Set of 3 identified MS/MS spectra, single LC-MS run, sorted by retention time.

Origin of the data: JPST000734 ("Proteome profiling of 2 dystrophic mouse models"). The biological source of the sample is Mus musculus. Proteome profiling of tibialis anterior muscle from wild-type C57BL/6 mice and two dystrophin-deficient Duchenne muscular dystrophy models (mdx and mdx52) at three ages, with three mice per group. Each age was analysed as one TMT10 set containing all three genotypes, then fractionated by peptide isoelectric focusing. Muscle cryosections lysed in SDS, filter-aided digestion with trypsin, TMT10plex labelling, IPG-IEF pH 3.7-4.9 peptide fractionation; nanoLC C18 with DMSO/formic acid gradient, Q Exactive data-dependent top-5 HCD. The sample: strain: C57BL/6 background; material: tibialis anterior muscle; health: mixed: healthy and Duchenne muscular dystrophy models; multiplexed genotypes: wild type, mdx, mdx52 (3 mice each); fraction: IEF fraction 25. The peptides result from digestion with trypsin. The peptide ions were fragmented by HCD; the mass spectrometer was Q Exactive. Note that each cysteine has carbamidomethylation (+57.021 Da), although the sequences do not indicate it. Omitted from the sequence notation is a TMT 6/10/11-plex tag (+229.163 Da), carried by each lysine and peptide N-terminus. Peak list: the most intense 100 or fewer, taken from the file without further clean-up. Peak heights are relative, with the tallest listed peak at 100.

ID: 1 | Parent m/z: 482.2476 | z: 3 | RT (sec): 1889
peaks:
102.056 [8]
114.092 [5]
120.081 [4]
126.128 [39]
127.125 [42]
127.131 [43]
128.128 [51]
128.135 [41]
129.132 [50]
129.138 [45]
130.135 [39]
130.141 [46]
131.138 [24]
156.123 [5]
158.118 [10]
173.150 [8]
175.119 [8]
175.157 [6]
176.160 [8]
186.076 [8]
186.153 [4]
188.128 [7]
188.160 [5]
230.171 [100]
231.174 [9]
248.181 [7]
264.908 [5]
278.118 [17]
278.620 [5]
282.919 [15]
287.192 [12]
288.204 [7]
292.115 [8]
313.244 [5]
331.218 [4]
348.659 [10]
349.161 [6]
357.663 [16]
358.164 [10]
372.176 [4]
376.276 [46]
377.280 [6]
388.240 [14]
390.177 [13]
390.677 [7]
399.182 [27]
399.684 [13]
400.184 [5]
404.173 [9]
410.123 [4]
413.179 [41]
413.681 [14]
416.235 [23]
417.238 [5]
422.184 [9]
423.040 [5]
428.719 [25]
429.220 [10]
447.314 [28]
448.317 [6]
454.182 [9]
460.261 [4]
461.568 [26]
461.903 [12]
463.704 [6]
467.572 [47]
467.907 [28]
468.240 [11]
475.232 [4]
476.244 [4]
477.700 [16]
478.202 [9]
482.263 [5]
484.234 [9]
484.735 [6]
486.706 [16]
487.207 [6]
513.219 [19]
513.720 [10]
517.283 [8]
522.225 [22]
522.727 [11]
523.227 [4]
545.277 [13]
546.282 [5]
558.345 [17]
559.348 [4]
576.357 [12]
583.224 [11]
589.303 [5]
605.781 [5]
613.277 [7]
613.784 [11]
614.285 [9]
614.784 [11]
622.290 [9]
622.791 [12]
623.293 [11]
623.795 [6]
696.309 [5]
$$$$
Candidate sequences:
1) TEELEEAK, carrying a calcium ion in place of two protons (+37.947 Da) at an undetermined site, very likely, 90%
Labelled peaks: 230.171 tag ion; 128.128 reporter; 129.132 reporter; 376.276 y1; 130.141 reporter; 129.138 reporter; 127.131 reporter; 127.125 reporter; 128.135 reporter; 130.135 reporter; 126.128 reporter; 447.314 y2; 428.719 y5(2+); 131.138 reporter; 558.345 y3-18; 576.357 y3; 429.220 y5(2+) 13C; 484.234 y6-18(2+); 231.174 tag ion 13C; 102.056 imm(E); 484.735 y6-18(2+) 13C; 448.317 y2 13C; 377.280 y1 13C; 589.303 b3; 476.244 precursor-18(3+); 331.218 b1; 460.261 b2; 372.176 y4(2+); 559.348 y3-18 13C

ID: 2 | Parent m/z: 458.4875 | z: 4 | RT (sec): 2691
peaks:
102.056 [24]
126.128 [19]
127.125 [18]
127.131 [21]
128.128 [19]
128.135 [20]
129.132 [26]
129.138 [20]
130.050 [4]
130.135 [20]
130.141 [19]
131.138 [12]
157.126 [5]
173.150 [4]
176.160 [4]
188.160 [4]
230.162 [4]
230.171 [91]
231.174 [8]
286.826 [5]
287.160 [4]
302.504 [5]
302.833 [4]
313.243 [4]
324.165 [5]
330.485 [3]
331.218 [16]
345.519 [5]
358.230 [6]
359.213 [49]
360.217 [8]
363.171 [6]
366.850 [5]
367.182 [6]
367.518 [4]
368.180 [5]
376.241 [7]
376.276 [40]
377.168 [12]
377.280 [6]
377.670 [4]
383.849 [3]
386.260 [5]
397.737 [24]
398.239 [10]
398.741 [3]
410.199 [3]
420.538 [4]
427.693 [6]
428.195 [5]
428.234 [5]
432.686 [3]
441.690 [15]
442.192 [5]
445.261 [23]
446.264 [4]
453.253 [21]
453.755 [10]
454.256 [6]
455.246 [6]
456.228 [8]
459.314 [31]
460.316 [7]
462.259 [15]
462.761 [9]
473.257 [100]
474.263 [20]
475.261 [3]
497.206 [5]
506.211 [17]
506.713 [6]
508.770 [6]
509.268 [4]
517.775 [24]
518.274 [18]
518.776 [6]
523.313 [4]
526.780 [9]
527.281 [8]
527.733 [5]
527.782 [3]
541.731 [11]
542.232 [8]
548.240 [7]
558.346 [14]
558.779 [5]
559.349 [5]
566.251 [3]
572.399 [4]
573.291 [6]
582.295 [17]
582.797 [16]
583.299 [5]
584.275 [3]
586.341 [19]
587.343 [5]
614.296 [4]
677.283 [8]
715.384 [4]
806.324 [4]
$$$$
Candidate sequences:
1) ENLEEEAIIM(+15.99)K with a calcium ion in place of two protons (+37.947 Da); the site is not settled, very likely, 90%
Labelled peaks: 473.257 b2; 230.171 tag ion; 359.213 b1; 376.276 y1; 459.314 y2-64; 129.132 reporter; 102.056 imm(E); 445.261 a2; 127.131 reporter; 128.135 reporter; 130.135 reporter; 474.263 b2 13C; 129.138 reporter; 130.141 reporter; 126.128 reporter; 586.341 b3; 128.128 reporter; 127.125 reporter; 331.218 a1; 558.346 a3; 131.138 reporter; 526.780 y7-64(2+); 231.174 tag ion 13C; 456.228 b2-17; 360.217 b1 13C; 527.281 y7-64(2+) 13C; 460.316 y2-64 13C; 455.246 b2-18; 377.280 y1 13C; 558.779 y7(2+); 587.343 b3 13C; 559.349 a3 13C; 523.313 y2; 446.264 a2 13C; 572.399 y3-64; 614.296 y8-18(2+); 715.384 b4; 527.782 y7-64(2+) 13C2

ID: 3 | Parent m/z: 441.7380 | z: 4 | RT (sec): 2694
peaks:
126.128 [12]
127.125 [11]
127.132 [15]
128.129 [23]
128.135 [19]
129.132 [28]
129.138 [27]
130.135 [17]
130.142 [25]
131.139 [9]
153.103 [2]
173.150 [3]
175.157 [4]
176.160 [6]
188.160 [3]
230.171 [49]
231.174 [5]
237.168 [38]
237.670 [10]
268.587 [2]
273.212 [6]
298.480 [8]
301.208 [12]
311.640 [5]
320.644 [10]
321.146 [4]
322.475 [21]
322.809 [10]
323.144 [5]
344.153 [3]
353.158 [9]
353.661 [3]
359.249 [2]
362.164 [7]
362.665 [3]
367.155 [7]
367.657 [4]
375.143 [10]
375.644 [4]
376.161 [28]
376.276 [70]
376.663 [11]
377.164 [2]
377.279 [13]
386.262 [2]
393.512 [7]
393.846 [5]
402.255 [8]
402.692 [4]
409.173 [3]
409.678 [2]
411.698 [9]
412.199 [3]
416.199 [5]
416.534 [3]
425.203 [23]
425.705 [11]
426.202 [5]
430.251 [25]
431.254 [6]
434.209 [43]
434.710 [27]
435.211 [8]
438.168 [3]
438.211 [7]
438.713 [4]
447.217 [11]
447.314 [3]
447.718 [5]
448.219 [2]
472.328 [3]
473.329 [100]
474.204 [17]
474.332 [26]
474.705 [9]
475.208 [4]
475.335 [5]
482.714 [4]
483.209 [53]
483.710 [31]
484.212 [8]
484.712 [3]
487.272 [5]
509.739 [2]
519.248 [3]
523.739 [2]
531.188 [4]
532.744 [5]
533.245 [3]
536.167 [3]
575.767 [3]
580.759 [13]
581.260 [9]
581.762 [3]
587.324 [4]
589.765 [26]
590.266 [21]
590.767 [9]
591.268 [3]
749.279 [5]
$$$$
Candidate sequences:
1) AEGPEVDVNLPK plus a calcium ion in place of two protons (+37.947 Da), site not determined, very likely, 90%
Labelled peaks: 473.329 y2; 376.276 y1; 230.171 tag ion; 237.168 y2(2+); 129.132 reporter; 129.138 reporter; 474.332 y2 13C; 130.142 reporter; 430.251 b2; 128.129 reporter; 128.135 reporter; 130.135 reporter; 127.132 reporter; 377.279 y1 13C; 301.208 b1; 126.128 reporter; 127.125 reporter; 237.670 y2(2+) 13C; 131.139 reporter; 402.255 a2; 273.212 a1; 431.254 b2 13C; 475.335 y2 13C2; 487.272 b3; 231.174 tag ion 13C; 359.249 y1-17